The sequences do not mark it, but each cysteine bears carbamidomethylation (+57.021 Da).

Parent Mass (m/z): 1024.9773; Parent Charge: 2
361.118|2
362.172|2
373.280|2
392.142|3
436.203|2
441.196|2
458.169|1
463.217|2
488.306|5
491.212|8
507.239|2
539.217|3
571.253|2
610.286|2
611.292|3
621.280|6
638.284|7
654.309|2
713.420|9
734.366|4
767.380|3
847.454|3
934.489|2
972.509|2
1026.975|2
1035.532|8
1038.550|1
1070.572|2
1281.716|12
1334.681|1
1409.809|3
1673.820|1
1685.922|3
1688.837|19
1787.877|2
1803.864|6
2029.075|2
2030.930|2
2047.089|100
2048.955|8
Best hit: NMDPLNDN[Deamidated]VTSLLNASSDK (50%); alternatively NMDPLN[Deamidated]DNVTSLLNASSDK (45%)
From protein: Myosin-11 (MYH11, P35749); Neutral mass: 2047.940 Da
What each peak is for the leading candidate:
* 436.203 = y4
* 507.239 = y5
* 621.280 = y6
* 734.366 = y7
* 847.454 = y8
* 934.489 = y9
* 1035.532 = y10
* 1688.837 = y16
* 1803.864 = y17
* 361.118 = b3
* 458.169 = b4
* 571.253 = b5
* 2048.955 = prec
* 654.309 = internal PLNDN[Deamidated]V

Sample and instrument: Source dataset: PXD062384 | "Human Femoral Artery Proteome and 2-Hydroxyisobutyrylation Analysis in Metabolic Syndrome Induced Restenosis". The biological source of the sample is Homo sapiens. Enzyme: trypsin. Analysis was carried out on timsTOF Pro. Processing: isotope clusters collapsed and converted to charge 1; other peaks left as measured.